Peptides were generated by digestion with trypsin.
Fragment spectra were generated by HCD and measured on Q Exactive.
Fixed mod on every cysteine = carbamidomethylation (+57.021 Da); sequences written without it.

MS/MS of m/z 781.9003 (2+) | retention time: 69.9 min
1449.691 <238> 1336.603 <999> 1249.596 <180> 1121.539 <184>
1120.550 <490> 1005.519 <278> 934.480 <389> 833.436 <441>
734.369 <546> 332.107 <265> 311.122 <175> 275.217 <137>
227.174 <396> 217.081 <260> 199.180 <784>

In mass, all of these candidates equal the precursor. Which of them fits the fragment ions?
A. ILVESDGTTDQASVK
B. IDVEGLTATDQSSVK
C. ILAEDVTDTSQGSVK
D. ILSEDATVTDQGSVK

(D)
How many b and y ions does each candidate match? 3 for A, 1 for B, 3 for C and 9 for D.

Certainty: secure
Interpreted peaks:
734.37 → y7
833.44 → y8
934.48 → y9
1005.52 → y10
1120.55 → y11
1249.60 → y12
1336.60 → y13
1449.69 → y14
227.17 → b2
199.18 → a2
217.08 → int(SE)
332.11 → int(SED)